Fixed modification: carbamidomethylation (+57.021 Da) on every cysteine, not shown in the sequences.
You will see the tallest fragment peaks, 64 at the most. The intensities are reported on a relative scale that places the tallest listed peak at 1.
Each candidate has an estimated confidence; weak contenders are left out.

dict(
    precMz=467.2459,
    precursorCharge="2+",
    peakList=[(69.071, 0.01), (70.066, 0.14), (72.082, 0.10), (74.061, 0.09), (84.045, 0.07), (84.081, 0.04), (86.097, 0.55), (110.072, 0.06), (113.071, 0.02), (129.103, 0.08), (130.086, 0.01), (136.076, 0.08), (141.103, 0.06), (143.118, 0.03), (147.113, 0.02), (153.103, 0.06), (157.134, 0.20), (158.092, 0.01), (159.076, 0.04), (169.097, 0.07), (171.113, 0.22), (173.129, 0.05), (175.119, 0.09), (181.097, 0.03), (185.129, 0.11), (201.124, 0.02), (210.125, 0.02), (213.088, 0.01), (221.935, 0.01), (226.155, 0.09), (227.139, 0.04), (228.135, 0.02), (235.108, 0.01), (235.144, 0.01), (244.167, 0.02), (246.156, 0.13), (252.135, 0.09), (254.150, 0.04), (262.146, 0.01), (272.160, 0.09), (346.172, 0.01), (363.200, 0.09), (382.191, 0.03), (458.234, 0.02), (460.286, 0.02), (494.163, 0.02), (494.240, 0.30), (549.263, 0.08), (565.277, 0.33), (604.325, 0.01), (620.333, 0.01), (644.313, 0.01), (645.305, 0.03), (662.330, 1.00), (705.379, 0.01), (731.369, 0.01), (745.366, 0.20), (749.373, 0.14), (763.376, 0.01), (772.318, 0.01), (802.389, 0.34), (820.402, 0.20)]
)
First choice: IGTPAMTSR [confident, 99%]
Mods: none | Monoisotopic mass: 932.4750 Da | Error: +2.5 ppm | Matched intensity: 71% | Source protein: Serine hydroxymethyltransferase (BJF96_g4155, A0A2J8F664) | Location: 398-406 | Measured neutral mass: 932.477 Da | Residues whose order the peaks leave open: T7-S8
Ion assignments: 70.066 imm. P, 74.061 imm. T, 86.097 imm. L/I, 141.103 int PA-CO, 143.118 a2, 153.103 b2-H2O, 158.092 y1-NH3, 159.076 int GT, 169.097 int PA, 171.113 b2, 175.119 y1, 244.167 a3, 254.150 b3-H2O, 272.160 b3, 346.172 y3-NH3, 363.200 y3, 382.191 y7++, 458.234 precursor-H2O++, 494.240 y4, 565.277 y5, 644.313 y6-H2O, 645.305 y6-NH3, 662.330 y6, 745.366 y7-H2O, 763.376 y7, 802.389 y8-H2O, 820.402 y8

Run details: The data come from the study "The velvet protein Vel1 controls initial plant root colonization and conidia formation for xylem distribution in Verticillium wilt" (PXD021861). The sample under study is from Verticillium dahliae JR2. Experimental condition: strain: JR2; material: mycelium; medium: potato dextrose medium; time: 72 h growth; extract: GFP-Trap affinity pull-down. Digested with trypsin. Acquisition was done on Q Exactive HF. Fragment peaks have been charge-reduced to 1+ wherever their charge could be determined.